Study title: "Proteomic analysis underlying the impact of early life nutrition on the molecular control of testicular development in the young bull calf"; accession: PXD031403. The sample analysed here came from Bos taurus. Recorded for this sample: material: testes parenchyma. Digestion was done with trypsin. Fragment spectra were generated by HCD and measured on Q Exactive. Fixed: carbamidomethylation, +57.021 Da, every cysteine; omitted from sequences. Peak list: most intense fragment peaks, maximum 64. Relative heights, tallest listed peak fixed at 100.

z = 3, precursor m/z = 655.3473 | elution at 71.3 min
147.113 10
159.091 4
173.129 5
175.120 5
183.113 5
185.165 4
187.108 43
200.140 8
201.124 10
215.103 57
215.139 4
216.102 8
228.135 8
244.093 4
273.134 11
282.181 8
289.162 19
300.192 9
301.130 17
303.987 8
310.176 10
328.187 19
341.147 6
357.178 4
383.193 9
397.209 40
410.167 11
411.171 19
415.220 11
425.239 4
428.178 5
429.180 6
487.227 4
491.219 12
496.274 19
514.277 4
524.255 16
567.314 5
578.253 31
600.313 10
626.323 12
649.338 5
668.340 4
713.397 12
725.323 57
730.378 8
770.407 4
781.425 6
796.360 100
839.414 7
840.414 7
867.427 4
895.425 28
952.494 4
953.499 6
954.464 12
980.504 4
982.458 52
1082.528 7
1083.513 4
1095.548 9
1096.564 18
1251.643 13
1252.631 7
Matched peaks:
ion	m/z
y1	147.113
y2	310.176
y6	730.378
y7	867.427
y8	954.464
y11	1251.643
y11++	626.323
b2	301.130
b4	487.227
b5	600.313
b6	713.397
y6-NH3++	357.178
a2	273.134
precursor-H2O+++	649.338
Possible peptides:
* HYSVILPTVSHSSFVYK (prob. 98%)
Modifications: none
Molecular formula: C93H138N22O25
Theoretical neutral mass: 1963.0203 Da
Precursor error: -0.1 ppm
Explained intensity: 15%
Backbone bonds with an ion: 9 of 16
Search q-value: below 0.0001
Species: Bos taurus
Another precursor seems to contribute: DVLSVAFSSDNR, charge 2, m/z 655.32; its peaks: y1 175.120, b2 215.103, y2 289.162, b3 328.187, b4 415.220, y4 491.219, y5 578.253, y6 725.323, y7 796.360, y8 895.425, y9 982.458, y10 1095.548